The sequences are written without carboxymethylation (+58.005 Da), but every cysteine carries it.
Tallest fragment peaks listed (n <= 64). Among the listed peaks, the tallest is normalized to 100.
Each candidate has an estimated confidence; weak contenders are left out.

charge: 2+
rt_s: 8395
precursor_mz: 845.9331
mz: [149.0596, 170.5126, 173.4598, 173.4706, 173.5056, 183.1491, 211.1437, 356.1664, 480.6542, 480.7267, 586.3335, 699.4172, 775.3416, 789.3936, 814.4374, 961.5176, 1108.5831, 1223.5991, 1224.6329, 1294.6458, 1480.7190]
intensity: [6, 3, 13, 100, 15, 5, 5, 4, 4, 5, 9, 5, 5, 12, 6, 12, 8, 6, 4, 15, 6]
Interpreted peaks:
* 1294.6458 = y11
* 961.5176 = y8
* 789.3936 = y13^2
* 586.3335 = y5
* 1108.5831 = y9
* 814.4374 = y7
* 1223.5991 = y10
* 1480.7190 = y12
* 183.1491 = a2
* 699.4172 = y6
* 211.1437 = b2
Sequences that fit: {"IPWADFFDLPSLNR": "99%"}
Modified residues: none | Molecular formula: C81H115N19O21 | Precursor mass error: +0.1 ppm | Intensity explained: 36% | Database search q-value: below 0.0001 | Neutral mass: 1689.852 Da | Residues the ladder does not order: P10-R14

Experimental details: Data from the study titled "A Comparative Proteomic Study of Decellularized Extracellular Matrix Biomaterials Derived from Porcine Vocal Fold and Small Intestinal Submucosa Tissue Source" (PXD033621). The sample was taken from Sus scrofa. Sample details: material: vocal fold; treatment: decellularized. Protein digestion was performed with trypsin. Acquisition was done on Orbitrap Fusion.